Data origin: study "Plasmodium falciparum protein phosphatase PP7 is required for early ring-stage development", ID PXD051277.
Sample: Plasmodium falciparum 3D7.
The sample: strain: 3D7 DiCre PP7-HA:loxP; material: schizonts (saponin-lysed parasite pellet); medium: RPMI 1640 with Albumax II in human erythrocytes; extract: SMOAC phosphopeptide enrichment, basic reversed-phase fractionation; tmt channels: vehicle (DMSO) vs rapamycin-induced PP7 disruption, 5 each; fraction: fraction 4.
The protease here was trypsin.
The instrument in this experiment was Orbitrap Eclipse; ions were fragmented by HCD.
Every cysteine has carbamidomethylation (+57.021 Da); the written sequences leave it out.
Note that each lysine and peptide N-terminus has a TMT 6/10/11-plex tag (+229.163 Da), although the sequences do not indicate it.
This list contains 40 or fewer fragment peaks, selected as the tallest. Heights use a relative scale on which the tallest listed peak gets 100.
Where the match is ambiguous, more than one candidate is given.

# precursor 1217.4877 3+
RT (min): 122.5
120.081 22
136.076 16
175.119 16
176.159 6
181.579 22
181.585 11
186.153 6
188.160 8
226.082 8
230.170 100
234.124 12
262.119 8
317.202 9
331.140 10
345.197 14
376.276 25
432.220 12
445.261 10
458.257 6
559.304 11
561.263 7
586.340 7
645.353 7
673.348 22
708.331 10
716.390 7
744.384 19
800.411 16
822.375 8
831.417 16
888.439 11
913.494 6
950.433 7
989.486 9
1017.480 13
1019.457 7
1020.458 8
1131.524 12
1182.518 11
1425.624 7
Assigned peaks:
| m/z | ion |
|---|---|
| 230.170 | whole tag |
| 673.348 | b4 |
| 120.081 | Imm-F |
| 744.384 | b5 |
| 175.119 | y1 |
| 831.417 | b6 |
| 136.076 | Imm-Y |
| 1017.480 | b8 |
| 234.124 | internal-NF-CO |
| 432.220 | y3 |
| 1131.524 | b9 |
| 559.304 | b3 |
| 1182.518 | y10-H3PO4 |
| 888.439 | b7 |
| 445.261 | b2 |
| 708.331 | y5 |
| 317.202 | b1 |
| 989.486 | a8 |
| 822.375 | y6 |
| 1020.458 | y9-H3PO4 isotope |
| 262.119 | internal-NF |
| 645.353 | a4 |
| 1019.457 | y9-H3PO4 |
| 561.263 | y4 |
| 950.433 | y8 |
| 716.390 | a5 |
Candidate: SQNNASGENFS[Phospho]QMNFYNQYS[Phospho]GANFEQER
Estimated probability: 60%
Lower-ranked matches: SQNNASGENFSQMNFY[Phospho]NQYS[Phospho]GANFEQER (35%)
The doubt is over which residue is modified.
Species: Plasmodium falciparum